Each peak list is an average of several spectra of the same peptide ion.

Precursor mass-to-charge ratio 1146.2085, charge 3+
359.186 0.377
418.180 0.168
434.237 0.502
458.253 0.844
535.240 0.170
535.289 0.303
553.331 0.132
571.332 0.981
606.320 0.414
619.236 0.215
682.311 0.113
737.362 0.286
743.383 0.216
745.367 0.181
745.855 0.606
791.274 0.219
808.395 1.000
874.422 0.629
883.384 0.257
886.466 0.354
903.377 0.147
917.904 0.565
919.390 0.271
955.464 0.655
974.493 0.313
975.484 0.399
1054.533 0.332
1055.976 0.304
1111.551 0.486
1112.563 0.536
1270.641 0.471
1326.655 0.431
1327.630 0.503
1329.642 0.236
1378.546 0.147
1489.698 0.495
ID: GSTLVIN(deam)GMVTDGSDEWAIYGGTGVFAMATGVMK
P(correct): 0.90
Modified residues: deamidation on N7
Bonds covered: 15 of 33
Order not shown by the fragments: G1-L4, N7-G8, V10-I19, G21-T23, G31-K34
Peak labels: 359.186 -> b4, 434.237 -> y4, 458.253 -> b5, 535.289 -> y5, 553.331 -> b6-H2O, 571.332 -> b6, 606.320 -> y6, 737.362 -> y7, 743.383 -> b8, 745.367 -> y15++, 808.395 -> y8, 874.422 -> b9, 955.464 -> y9, 1054.533 -> y10, 1111.551 -> y11, 1112.563 -> y11 isotope, 1326.655 -> y14, 1489.698 -> y15

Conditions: Source organism: Zea mays. The spectra were recorded with CID fragmentation.